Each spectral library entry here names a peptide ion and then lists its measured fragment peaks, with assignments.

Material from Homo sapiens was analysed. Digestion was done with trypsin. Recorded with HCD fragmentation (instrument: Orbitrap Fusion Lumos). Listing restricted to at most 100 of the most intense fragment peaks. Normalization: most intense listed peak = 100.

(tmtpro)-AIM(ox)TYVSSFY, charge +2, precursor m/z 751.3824
136.076,"100" <imm. Y>
737.419,"94" <b4>
178.410,"87"
120.081,"74" <imm. F>
900.482,"58" <b5>
360.208,"47"
636.371,"46" <b3>
489.336,"45" <b2>
318.689,"43"
719.408,"41" <b4-H2O>
178.403,"40"
369.213,"37"
427.742,"36"
207.112,"30" <internal SF-CO>
329.149,"26" <y2>
441.739,"22"
376.251,"21" <b1>
836.483,"15" <b5-CH4SO>
1155.604,"14" <b8-H2O>
237.123,"13" <internal TY-CO>
999.550,"12" <b6>
572.373,"10" <b3-CH4SO>
872.487,"10" <a5>
882.472,"9" <b5-H2O>
346.211,"9"
673.420,"9" <b4-CH4SO>
182.081,"8" <y1>
935.550,"8" <b6-CH4SO>
693.393,"7"
328.209,"7"
304.129,"7"
436.747,"7"
395.743,"6"
461.341,"6" <a2>
347.199,"6"
709.424,"5" <a4>
971.557,"5" <a6>
348.256,"5" <a1>
1137.596,"5"
1086.580,"5" <b7>
1068.569,"4" <b7-H2O>
235.144,"4"
1022.583,"4" <b7-CH4SO>
655.410,"4"
231.079,"4"
305.214,"4" <whole tag>
1091.601,"4"
929.537,"4"
450.744,"3"
736.416,"3"
235.108,"3" <internal SF>
136.080,"3"
907.558,"3"
165.055,"3"
808.487,"3"
119.049,"3"
265.118,"3" <internal TY>
818.472,"3"
256.129,"3"
332.160,"3"
157.061,"3"
238.118,"2"
1004.576,"2"
199.787,"2"
856.457,"2"
187.107,"2" <internal VS>
279.454,"2"
543.792,"2"
427.240,"2"
275.167,"2"
286.689,"2"
901.017,"2"
283.145,"2"
163.176,"2"
217.106,"2"
183.800,"2"
335.170,"2"
159.113,"2" <internal VS-CO>
182.711,"2"
217.164,"2"
205.599,"2"
252.577,"2"
276.239,"2"
155.572,"2"
163.787,"2"
158.055,"2"
187.860,"2"
143.805,"2"
159.076,"2"
161.183,"2"
124.226,"1"
117.043,"1"
144.081,"1"
117.710,"1"
123.624,"1"
138.533,"1"
136.079,"1"
Estimated probability: 99%

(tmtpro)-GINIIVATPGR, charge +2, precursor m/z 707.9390
675.894,"100"
178.409,"71"
1254.734,"55"
1253.735,"45"
1259.752,"41"
1258.748,"32"
1257.744,"26"
1195.661,"17"
1189.643,"16"
702.447,"14" <b4>
1194.657,"14"
589.363,"12" <b3>
1252.737,"12"
312.166,"12" <y3-NH3>
815.531,"12" <b5>
175.119,"11" <y1>
178.402,"11"
1193.654,"10"
940.557,"10" <y9>
329.193,"9" <y3>
914.599,"8" <b6>
685.926,"7"
1185.706,"7"
408.269,"7"
698.933,"7" <p-H2O^2>
1192.652,"7"
230.170,"6"
985.635,"6" <b7>
362.236,"6" <b1>
713.430,"6" <y7>
600.346,"5" <y6>
1110.660,"5"
475.320,"5" <b2>
1188.644,"5"
638.383,"5"
1236.713,"4"
1242.728,"4"
1086.684,"4" <b8>
1182.693,"4"
933.489,"4"
1053.639,"4" <y10>
305.214,"4" <whole tag>
640.855,"4"
501.278,"4" <y5>
430.240,"4" <y4>
674.453,"4" <a4>
1215.726,"3"
700.381,"3"
826.515,"3" <y8>
1284.735,"3"
675.393,"3"
390.303,"3"
653.883,"3"
1240.730,"3"
457.802,"3"
1209.707,"3"
1253.640,"3"
233.180,"3"
1286.738,"3"
418.297,"3"
351.727,"3"
1214.722,"3"
546.393,"3"
447.324,"3" <a2>
1282.731,"3"
1259.666,"2"
1239.727,"2"
850.454,"2"
1212.714,"2"
1172.622,"2"
787.531,"2" <a5>
952.522,"2"
451.320,"2"
1258.657,"2"
423.690,"2"
388.183,"2"
269.160,"2"
1121.618,"2"
634.350,"2"
110.071,"2"
232.177,"2"
1288.742,"2"
1281.725,"2"
139.414,"2"
923.533,"2" <y9-NH3>
413.213,"2" <y4-NH3>
1257.639,"2"
412.231,"2" <y4-H2O>
1256.647,"2"
539.315,"1"
159.091,"1"
215.114,"1" <y2-NH3>
511.324,"1"
766.451,"1"
158.092,"1" <y1-NH3>
832.488,"1"
172.108,"1"
1046.570,"1"
139.971,"1"
701.452,"1"
Estimated probability: 99%

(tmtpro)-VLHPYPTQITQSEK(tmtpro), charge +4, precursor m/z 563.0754
451.320,"100" <y1>
667.395,"85" <y3>
620.854,"82" <b8^2>
654.426,"73" <b3>
457.775,"69" <b5^2>
547.820,"63" <b7-H2O^2>
914.542,"54" <b5>
178.408,"49"
443.777,"42"
611.849,"40" <b8-H2O^2>
517.367,"39" <b2>
580.363,"39" <y2>
556.826,"32" <b7^2>
327.717,"28" <b3^2>
327.166,"24" <internal PTQ>
718.915,"23" <b10-H2O^2>
565.338,"21"
677.396,"21" <b9^2>
795.453,"21" <y4>
606.857,"21"
778.428,"19" <y4-NH3>
389.225,"17" <y4-H2O^2>
233.128,"17" <internal PY-CO>
309.155,"17" <internal PTQ-H2O>
626.431,"17" <a3>
404.283,"15" <b1>
598.841,"14"
886.547,"13" <a5>
508.341,"13"
110.071,"13" <imm. H>
305.214,"12" <whole tag>
230.113,"11" <internal TQ>
281.680,"11" <y2-H2O^2>
440.250,"10" <internal PTQI>
136.076,"10" <imm. Y>
663.399,"10"
534.812,"9"
376.243,"9" <b4^2>
556.332,"9"
896.501,"9" <y5>
777.442,"9" <y4-H2O>
534.321,"8"
371.224,"8"
230.170,"8"
388.288,"8"
649.385,"7" <y3-H2O>
189.087,"7" <internal SE-CO>
523.287,"7"
450.317,"7"
1080.564,"7"
485.617,"6"
620.354,"6"
587.282,"6" <internal PYPTQ>
217.082,"6" <internal SE>
261.123,"6" <internal PY>
365.549,"6"
171.076,"6"
199.071,"5" <internal SE-H2O>
597.851,"5"
224.139,"5"
760.417,"5"
197.128,"5"
412.255,"5"
457.274,"5"
199.107,"4" <internal PT>
430.923,"4"
441.213,"4"
727.921,"4" <b10^2>
469.302,"4"
409.714,"4"
195.076,"4"
565.365,"4"
653.423,"4"
356.217,"4"
506.301,"4" <b6^2>
198.087,"4"
666.392,"4"
216.134,"4"
608.701,"4"
408.235,"4"
119.082,"3"
233.180,"3"
751.479,"3" <b4>
843.454,"3"
697.385,"3"
212.103,"3" <internal TQ-H2O>
878.489,"3" <y5-H2O>
700.366,"3" <internal PYPTQI>
678.448,"3"
418.298,"3"
434.257,"3"
299.135,"3"
371.706,"3"
178.402,"3"
365.218,"3"
175.119,"3"
120.081,"3"
611.347,"3"
376.289,"3" <a1>
912.474,"3"
Estimated probability: 99%

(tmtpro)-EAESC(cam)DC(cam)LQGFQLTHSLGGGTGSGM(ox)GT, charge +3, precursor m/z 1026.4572
149.535,"100"
149.540,"94"
634.337,"52" <b3>
996.426,"44" <b6>
178.410,"44"
149.529,"44"
149.550,"40"
149.546,"39"
149.519,"39"
149.556,"37"
149.525,"35"
1156.456,"32" <b7>
721.369,"28" <b4>
434.257,"25" <b1>
728.316,"23"
149.566,"23"
149.509,"23"
1269.542,"22" <b8>
149.561,"22"
149.514,"21"
1065.447,"20"
727.814,"19"
505.294,"18" <b2>
1075.984,"17" <b16-NH3^2>
1397.600,"16" <b9>
306.112,"16" <y3-H2O>
205.064,"15"
159.076,"15" <y2-H2O>
149.575,"14"
881.400,"14" <b5>
149.500,"12"
1084.990,"12"
149.485,"12"
149.495,"11"
149.504,"11"
110.071,"11" <imm. H>
149.590,"11"
149.585,"11"
124.039,"11"
149.581,"11"
149.571,"10"
264.098,"10"
363.133,"10" <y4-H2O>
149.600,"10"
178.400,"10"
1071.492,"9" <y13-CH4SO 13C>
178.415,"9"
507.187,"9" <y6-H2O>
149.490,"9"
149.475,"9"
1170.042,"9"
797.309,"8" <y10>
1032.467,"8" <b15-NH3^2>
149.610,"8"
120.081,"8" <imm. F>
703.359,"8" <b4-H2O>
1141.533,"8"
276.065,"8"
525.197,"8" <y6>
1070.488,"8" <y13-CH4SO>
282.108,"7"
432.198,"7"
149.465,"7"
1455.624,"7" <b10 13C>
149.480,"7"
149.595,"7"
1132.525,"7" <b17-NH3^2>
507.230,"7"
1075.482,"7" <b16-H2O^2>
349.118,"7" <internal GSGM(ox)>
450.165,"7" <y5-H2O>
149.625,"6"
149.460,"6"
149.450,"6"
149.635,"6"
141.066,"6"
363.097,"6" <internal SC(cam)D>
589.770,"6"
149.615,"6"
1128.461,"6" <a7>
149.620,"6"
149.441,"6"
1041.473,"6" <y21^2>
533.228,"6"
188.038,"6"
149.644,"6"
239.114,"6"
345.086,"6" <internal SC(cam)D-H2O>
1454.623,"6" <b10>
489.175,"6"
443.188,"5"
333.155,"5" <internal QGF>
149.605,"5"
1241.548,"5" <a8>
149.470,"5"
149.455,"5"
138.055,"5"
779.298,"5" <y10-H2O>
324.122,"5" <y3>
149.431,"5"
Estimated probability: 99%

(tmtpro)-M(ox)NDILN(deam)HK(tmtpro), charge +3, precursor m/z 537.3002
149.536,"100"
451.319,"93" <y1>
149.542,"76"
681.318,"68" <b3>
617.321,"60" <b3-CH4SO>
178.407,"56"
149.531,"54"
703.405,"46" <y3>
149.552,"40"
588.378,"39" <y2>
149.521,"39"
294.693,"35" <y2^2>
149.547,"30"
149.557,"29"
149.526,"29"
352.206,"29" <y3^2>
794.402,"25" <b4>
442.273,"23"
730.404,"22" <b4-CH4SO>
149.516,"22"
149.562,"21"
149.511,"21"
341.163,"20"
149.567,"19"
305.214,"19" <whole tag>
452.249,"18" <b1>
343.201,"17"
110.071,"16" <imm. H>
679.430,"16"
843.488,"15" <b5-CH4SO>
816.489,"14" <y4>
388.287,"14"
149.506,"14"
149.577,"14"
475.319,"13"
149.496,"12"
149.486,"11"
285.669,"11"
564.403,"11"
149.586,"11"
365.684,"11"
225.098,"11"
408.748,"10" <y4^2>
149.501,"10"
156.076,"10"
958.514,"10" <b6-CH4SO>
149.592,"10"
354.691,"9"
304.161,"9"
149.582,"9"
149.601,"9"
149.572,"9"
343.693,"9" <y3-NH3^2>
230.170,"8"
149.491,"8"
400.195,"8"
149.477,"8"
230.153,"8"
149.611,"7"
566.292,"7" <b2>
515.966,"7" <p-CH4SO^3>
300.651,"7"
409.200,"7"
149.462,"7"
149.481,"7"
149.596,"7"
570.331,"7"
685.393,"7" <y3-H2O>
414.278,"6"
149.471,"6"
149.452,"6"
149.621,"6"
362.235,"6"
149.467,"6"
309.164,"6"
149.636,"6"
907.488,"6" <b5>
548.289,"6"
318.160,"6"
399.743,"6"
686.380,"6" <y3-NH3>
149.626,"6"
351.686,"5"
149.616,"5"
149.646,"5"
448.283,"5"
502.293,"5" <b2-CH4SO>
798.477,"5" <y4-H2O>
450.317,"5"
149.606,"5"
149.442,"5"
702.407,"5"
149.427,"5"
149.457,"5"
208.071,"5"
509.964,"5"
136.075,"5"
1022.511,"5" <b6>
766.406,"4" <a4>
375.194,"4"
Estimated probability: 99%

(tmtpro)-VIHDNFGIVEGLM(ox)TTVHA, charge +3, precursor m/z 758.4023
544.296,"100" <b7^2>
178.410,"84"
442.251,"54" <b5^2>
385.230,"46" <b4^2>
178.403,"38"
517.367,"37" <b2>
227.114,"36" <y2>
110.071,"33" <imm. H>
501.788,"26"
600.838,"25" <b8^2>
515.785,"23" <b6^2>
586.841,"23"
535.783,"20" <b7-NH3^2>
404.283,"19" <b1>
524.262,"18"
428.254,"17"
327.717,"16" <b3^2>
743.403,"14" <b11^2>
488.744,"13"
974.458,"11" <y9>
451.320,"10"
493.275,"10"
654.426,"10" <b3>
1073.527,"10" <y10>
1009.529,"10" <y10-CH4SO>
845.416,"9" <y8>
650.372,"9" <b9^2>
769.451,"8" <b4>
305.214,"8" <whole tag>
322.187,"8"
714.893,"7" <b10^2>
1179.634,"7" <y12-CH4SO>
462.293,"7"
120.081,"7" <imm. F>
781.419,"7" <y8-CH4SO>
578.328,"7"
230.170,"7"
910.462,"6" <y9-CH4SO>
1355.749,"6"
535.289,"6" <b7-H2O^2>
521.785,"6"
376.287,"6" <a1>
1354.738,"6"
530.298,"6"
209.103,"6" <y2-H2O>
492.782,"6"
528.278,"5" <y5>
712.333,"5"
543.794,"5"
326.182,"5" <y3>
419.740,"5"
675.312,"5" <y6>
523.760,"5"
1243.634,"5" <y12>
617.302,"5"
965.562,"5"
418.299,"4"
178.399,"4"
1087.581,"4" <b7>
799.946,"4" <b12^2>
1200.665,"4" <b8>
603.305,"4"
253.093,"4" <internal HD>
506.780,"4" <b6-H2O^2>
611.315,"4" <y6-CH4SO>
551.330,"4"
1360.764,"4"
1821.330,"4"
433.228,"4"
1038.505,"4"
595.307,"4"
136.076,"3"
427.230,"3" <y4>
1057.085,"3"
1059.597,"3"
286.139,"3" <internal VEG>
1112.640,"3"
617.905,"3"
175.119,"3"
956.444,"3" <y9-H2O>
925.421,"3"
929.275,"3"
847.419,"3"
626.430,"3" <a3>
592.326,"3" <b8-NH3^2>
568.371,"3"
785.947,"3"
511.827,"3"
488.242,"3"
577.834,"3"
201.123,"3" <internal TV>
516.363,"3"
734.893,"3" <b11-NH3^2>
433.246,"3" <b5-H2O^2>
371.229,"3"
942.402,"3"
730.342,"3"
645.426,"2"
989.540,"2"
663.399,"2"
Estimated probability: 99%